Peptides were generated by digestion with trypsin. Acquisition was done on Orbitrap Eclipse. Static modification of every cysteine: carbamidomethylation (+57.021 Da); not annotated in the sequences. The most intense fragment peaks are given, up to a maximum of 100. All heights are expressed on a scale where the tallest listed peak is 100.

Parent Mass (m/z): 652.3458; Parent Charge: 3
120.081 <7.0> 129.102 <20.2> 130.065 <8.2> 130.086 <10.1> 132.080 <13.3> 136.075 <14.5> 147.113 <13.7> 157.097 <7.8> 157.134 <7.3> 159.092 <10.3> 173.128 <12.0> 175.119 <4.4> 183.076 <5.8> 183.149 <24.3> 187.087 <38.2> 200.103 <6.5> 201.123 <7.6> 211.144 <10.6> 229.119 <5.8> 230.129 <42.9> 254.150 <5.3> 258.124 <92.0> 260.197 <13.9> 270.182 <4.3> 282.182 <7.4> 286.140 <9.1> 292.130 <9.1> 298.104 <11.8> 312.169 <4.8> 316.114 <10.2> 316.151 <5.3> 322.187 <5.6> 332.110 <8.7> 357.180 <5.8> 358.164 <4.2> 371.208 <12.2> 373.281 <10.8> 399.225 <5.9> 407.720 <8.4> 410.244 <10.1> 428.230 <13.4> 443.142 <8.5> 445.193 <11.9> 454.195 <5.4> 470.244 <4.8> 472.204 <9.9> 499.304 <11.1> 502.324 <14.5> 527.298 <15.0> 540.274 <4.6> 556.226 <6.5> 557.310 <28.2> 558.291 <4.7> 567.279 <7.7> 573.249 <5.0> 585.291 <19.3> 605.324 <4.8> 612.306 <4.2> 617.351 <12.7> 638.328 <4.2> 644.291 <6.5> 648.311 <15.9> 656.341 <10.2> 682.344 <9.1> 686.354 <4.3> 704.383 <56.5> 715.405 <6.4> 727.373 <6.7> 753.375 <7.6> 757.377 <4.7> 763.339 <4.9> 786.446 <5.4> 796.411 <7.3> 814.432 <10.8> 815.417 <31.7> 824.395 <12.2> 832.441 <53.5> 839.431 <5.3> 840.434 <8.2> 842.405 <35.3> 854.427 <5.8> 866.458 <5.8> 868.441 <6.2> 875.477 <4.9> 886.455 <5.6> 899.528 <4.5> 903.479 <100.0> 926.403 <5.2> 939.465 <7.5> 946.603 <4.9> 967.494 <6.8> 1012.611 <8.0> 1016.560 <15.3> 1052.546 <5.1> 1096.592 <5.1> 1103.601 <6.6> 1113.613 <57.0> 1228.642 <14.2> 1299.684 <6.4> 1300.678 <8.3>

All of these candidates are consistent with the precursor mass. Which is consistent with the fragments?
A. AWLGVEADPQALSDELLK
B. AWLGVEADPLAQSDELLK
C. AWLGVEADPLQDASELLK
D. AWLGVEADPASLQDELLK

AWLGVEADPLAQSDELLK, listed as B. The matched b and y ions number 19 for A, 22 for B, 19 for C and 18 for D.

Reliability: very strong
What each peak is:
- y1 +K, 147.113
- y2 +L, 260.197
- y3 +L, 373.281
- y4 +E, 502.324
- y5 +D, 617.351
- y6 +S, 704.383
- y7 +Q, 832.441
- y8 +A, 903.479
- y9 +L, 1016.560
- y10 +P, 1113.613
- y10²⁺, 557.310
- y11 +D, 1228.642
- y12 +A, 1299.684
- b2 +AW, 258.124
- b3 +L, 371.208
- b4 +G, 428.230
- b5 +V, 527.298
- b6 +E, 656.341
- b7 +A, 727.373
- b8 +D, 842.405
- b9 +P, 939.465
- b10 +L, 1052.546
- y1-H2O, 129.102
- y1-NH3, 130.086
- y7-H2O, 814.432
- y7-NH3, 815.417
- y7-H2O²⁺, 407.720
- y8-NH3, 886.455
- y10-NH3, 1096.592
- b6-H2O, 638.328
- b8-H2O, 824.395
- a2, 230.129
- a5, 499.304
- int GV, 157.097
- int PL-CO, 183.149
- int AQ, 200.103
- int VE-CO, 201.123
- int PL, 211.144
- int VE, 229.119
- int LGV, 270.182
- int PLA, 282.182
- int GVE, 286.140
- int EAD-H2O, 298.104
- int EAD, 316.114
- int SDE, 332.110
- int GVEA, 357.180
- int DEL, 358.164
- int LGVE, 399.225
- int SDEL, 445.193
- imm(W), 159.092
- y12 M+1, 1300.678